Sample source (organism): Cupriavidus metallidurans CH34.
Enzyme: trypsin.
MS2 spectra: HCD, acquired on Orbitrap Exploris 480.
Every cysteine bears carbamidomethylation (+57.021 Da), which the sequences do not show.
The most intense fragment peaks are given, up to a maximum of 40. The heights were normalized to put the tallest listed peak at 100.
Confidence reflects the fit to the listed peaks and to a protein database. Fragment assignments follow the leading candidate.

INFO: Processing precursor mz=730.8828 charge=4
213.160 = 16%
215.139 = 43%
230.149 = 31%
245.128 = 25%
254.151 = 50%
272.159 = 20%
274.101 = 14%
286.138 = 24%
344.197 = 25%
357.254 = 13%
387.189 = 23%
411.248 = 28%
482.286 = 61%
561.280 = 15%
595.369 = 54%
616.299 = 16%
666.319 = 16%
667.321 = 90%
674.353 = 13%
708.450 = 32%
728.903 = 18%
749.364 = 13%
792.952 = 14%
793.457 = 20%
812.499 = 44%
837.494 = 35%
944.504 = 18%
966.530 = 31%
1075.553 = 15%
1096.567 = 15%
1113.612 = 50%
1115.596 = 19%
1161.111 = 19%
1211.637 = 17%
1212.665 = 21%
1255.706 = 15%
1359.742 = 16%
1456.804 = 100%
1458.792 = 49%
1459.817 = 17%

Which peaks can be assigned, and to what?
ion	m/z
b2	215.139
internal-TK	230.149
internal-PF	245.128
b3-H2O	254.151
b3	272.159
internal-GLD	286.138
internal-PFV	344.197
internal-TGLD	387.189
y3	411.248
y4	482.286
y5	595.369
y6	708.450
y12++	728.903
y13++	792.952
y13++ iso1	793.457
y7	837.494
y8	966.530
y18++	1096.567
y9	1113.612
y10	1212.665
y11	1359.742
y12	1456.804

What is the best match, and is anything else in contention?
ITGLDTGADDYLTKPFVFEELLAHVR 99%

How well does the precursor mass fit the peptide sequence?
The mass error is +0.1 ppm, as the calculated m/z is 730.8827.

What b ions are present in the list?
b2 and b3.